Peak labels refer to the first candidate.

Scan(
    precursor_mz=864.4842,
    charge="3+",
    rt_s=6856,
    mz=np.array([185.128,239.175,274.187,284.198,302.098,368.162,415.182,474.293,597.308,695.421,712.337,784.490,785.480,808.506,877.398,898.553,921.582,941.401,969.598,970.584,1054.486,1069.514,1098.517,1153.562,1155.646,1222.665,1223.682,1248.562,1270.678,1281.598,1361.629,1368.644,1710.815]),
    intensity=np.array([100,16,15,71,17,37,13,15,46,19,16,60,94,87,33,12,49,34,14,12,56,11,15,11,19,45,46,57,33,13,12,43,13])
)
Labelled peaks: internal ADD (302.10), internal IADD (415.18), y4 (474.29), b6 (695.42), y7 (785.48), b7 (808.51), y8 (898.55), b8 (921.58), y9 (969.60), y11 (1155.65), b11 (1222.67), y12 (1270.68)
Possible sequences:
#1 TNRPLLIIADDVDGEALPTLVLN(+0.98)K	0.85
Modified residues: deamidation on N23 | Molecular formula: C115H195N29O38 | Error: +3.5 ppm | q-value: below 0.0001 | Measured neutral mass: 2590.431 Da

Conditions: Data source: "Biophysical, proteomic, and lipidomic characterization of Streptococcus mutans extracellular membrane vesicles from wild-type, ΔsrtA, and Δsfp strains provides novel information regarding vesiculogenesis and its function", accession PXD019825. The sample originates from Streptococcus mutans serotype C. Sample conditions: material: cytoplasmic membrane; medium: Terleckyj defined medium; genotype: sfp deletion. The peptides come from proteins digested with trypsin. For these measurements the instrument was Q Exactive HF.